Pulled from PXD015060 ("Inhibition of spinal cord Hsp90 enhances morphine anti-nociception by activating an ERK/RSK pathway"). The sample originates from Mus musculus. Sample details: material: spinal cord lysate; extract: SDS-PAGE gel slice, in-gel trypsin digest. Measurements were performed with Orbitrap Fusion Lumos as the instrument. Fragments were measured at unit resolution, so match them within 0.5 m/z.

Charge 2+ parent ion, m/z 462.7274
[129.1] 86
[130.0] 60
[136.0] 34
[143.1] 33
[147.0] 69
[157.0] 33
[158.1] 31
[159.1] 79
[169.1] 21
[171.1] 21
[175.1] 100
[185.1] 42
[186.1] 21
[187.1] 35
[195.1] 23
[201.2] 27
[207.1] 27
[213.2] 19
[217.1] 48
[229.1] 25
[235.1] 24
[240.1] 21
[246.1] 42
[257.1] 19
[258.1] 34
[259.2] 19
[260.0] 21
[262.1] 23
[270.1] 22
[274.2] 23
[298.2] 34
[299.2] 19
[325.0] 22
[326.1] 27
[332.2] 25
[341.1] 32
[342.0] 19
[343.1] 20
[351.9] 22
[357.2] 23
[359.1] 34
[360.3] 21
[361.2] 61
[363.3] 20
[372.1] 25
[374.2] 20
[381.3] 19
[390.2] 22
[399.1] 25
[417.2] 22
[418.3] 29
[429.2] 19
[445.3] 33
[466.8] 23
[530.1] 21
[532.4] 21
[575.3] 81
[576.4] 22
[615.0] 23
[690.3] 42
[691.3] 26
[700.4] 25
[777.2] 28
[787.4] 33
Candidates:
1. M[Oxidation]SDLTSVR, 0.99
Mods: oxidation on M1 | Molecular formula: C36H65N11O15S | Monoisotopic mass: 923.4382 Da | Mass error: +2.2 ppm | Explained intensity: 25% | Cleavages seen: 6 of 7 | Protein match: Nitric oxide synthase-interacting protein (Nosip, Q9D6T0) | Position in protein: 194-201 | Protein's organism: Mus musculus
Matched peaks:
| m/z | ion |
|---|---|
| 157.0 | y1-H2O |
| 175.1 | y1 |
| 207.1 | a2 |
| 217.1 | b2-H2O |
| 235.1 | b2 |
| 257.1 | y2-NH3 |
| 274.2 | y2 |
| 361.2 | y3 |
| 575.3 | y5 |
| 576.4 | y5 isotope |
| 690.3 | y6 |
| 777.2 | y7 |